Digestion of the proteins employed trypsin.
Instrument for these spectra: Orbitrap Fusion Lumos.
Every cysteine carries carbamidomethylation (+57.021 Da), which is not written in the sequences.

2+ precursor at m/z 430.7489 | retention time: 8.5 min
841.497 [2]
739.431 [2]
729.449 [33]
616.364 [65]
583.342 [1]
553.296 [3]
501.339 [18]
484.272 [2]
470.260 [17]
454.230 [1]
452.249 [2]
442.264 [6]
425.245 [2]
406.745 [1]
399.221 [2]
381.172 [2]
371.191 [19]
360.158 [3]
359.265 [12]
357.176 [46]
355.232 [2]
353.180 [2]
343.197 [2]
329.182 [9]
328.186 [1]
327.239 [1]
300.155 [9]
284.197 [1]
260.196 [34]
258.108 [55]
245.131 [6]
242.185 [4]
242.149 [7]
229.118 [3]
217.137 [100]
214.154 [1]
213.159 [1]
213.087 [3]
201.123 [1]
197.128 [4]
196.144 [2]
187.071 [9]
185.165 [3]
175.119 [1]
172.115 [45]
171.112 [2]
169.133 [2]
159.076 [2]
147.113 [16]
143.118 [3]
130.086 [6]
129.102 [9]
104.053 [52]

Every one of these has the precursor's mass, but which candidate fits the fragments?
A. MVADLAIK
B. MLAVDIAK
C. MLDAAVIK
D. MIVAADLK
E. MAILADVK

C

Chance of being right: 99%
Annotated peaks: 217.14: a2, 616.36: y6, 258.11: int DAA, 104.05: imm M, 357.18: int DAAV, 260.20: y2, 729.45: y7, 371.19: int LDAA, 501.34: y5, 147.11: y1, 359.27: y3, 187.07: int DA, 300.16: int LDA, 129.10: y1-18, 242.15: int AAV, 130.09: y1-17, 245.13: b2, 242.19: y2-18, 229.12: int LD, 360.16: b3, 143.12: int AV-28, 185.17: int VI-28, 355.23: int AAVI, 159.08: int DA-28, 171.11: int AV, 213.16: int VI, 201.12: int LD-28, 284.20: int AVI